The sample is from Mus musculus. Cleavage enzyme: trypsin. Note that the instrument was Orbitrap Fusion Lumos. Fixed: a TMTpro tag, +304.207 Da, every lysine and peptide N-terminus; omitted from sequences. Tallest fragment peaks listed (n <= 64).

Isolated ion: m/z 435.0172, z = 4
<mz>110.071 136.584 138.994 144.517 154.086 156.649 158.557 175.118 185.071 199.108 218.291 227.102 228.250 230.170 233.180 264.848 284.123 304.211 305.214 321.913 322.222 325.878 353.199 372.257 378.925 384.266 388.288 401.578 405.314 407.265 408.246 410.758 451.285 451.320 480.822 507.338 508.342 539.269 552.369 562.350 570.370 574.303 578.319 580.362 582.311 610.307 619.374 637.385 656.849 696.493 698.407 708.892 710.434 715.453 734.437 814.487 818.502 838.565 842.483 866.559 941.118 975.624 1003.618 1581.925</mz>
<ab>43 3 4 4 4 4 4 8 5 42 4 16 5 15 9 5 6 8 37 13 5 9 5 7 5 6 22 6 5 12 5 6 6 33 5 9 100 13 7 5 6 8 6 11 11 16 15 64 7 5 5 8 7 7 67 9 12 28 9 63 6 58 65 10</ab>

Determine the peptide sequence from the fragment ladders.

Precursor record: m/z 435.0172 | charge 4+ | neutral mass 1736.040 Da.

y-ion series, C-terminus onward, starting at 19.018 (water plus a proton):
y1 451.320: +432.302 = K(+304.21)
y2 508.342: +57.022 = G
y3 637.385: +129.043 = E
y4 734.437: +97.052 = P
Last y ion to whole peptide (MH+): 1002.61 = an open gap

In the b series, reading runs from the N-terminus and begins at a proton (1.007):
b2 866.559: +865.552 = a gap, perhaps E + K(+304.21), after taking off the terminal +304.21
b3 1003.618: +137.059 = H

The steps fix <865.552>HPEGK, where a mass stands for residues that they leave open.

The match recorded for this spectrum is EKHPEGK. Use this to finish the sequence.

865.552: [TMTpro]-EK[TMTpro], 865.552 by calculation
The peptide's calculated mass is 1736.040 Da.

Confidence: confident, 98%
Fragment matches:
m/z 110.071: imm H
m/z 199.108: int(PE-CO)
m/z 227.102: int(PE)
m/z 284.123: int(PEG)
m/z 305.214: tag ion
m/z 451.320: y1+
m/z 508.342: y2+
m/z 570.370: int(KH)
m/z 619.374: y3-H2O+
m/z 637.385: y3+
m/z 734.437: y4+
m/z 838.565: a2+
m/z 866.559: b2+
m/z 975.624: a3+
m/z 1003.618: b3+